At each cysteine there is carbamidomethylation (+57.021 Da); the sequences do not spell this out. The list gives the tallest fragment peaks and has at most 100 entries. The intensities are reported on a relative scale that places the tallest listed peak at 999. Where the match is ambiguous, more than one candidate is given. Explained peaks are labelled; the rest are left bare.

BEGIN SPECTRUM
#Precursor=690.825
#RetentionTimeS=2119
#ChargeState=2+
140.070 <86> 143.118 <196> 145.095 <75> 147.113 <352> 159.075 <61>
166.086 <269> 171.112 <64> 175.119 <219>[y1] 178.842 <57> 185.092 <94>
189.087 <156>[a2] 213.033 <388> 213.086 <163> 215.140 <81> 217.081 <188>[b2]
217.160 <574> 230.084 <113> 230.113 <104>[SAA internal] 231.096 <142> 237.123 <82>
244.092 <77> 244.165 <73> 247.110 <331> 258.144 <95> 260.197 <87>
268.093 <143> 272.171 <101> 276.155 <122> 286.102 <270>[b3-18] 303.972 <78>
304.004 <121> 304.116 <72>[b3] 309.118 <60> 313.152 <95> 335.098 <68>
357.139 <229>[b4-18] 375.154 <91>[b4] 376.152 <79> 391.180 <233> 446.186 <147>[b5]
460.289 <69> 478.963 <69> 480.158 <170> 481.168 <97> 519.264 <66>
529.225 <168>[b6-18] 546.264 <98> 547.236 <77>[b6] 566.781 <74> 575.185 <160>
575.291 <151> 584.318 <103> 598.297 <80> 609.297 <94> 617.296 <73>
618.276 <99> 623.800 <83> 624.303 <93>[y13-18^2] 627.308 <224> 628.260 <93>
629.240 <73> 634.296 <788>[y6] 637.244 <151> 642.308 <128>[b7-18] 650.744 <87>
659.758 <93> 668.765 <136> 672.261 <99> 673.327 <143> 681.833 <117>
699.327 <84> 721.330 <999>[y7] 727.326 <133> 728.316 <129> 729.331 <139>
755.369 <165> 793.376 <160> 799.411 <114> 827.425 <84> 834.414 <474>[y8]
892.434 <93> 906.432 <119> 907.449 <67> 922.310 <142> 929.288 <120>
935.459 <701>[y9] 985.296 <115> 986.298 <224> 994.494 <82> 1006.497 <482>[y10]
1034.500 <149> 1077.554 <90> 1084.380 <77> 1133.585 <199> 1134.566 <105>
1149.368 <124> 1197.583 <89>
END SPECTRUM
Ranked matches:
1. DTSAATLSPGMSSR (99%)
PTMs: none | Calculated monoisotopic mass: 1379.6351 Da | Matched intensity: 35% | Backbone bonds with an ion: 8 of 13 | Species: Bos taurus | Measured neutral mass: 1379.635 Da

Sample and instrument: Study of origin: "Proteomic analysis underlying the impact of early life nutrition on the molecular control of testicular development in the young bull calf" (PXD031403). Organism of origin: Bos taurus. Conditions of this sample: material: testes parenchyma. The enzyme used for digestion was trypsin. MS/MS on Q Exactive, fragmentation by HCD.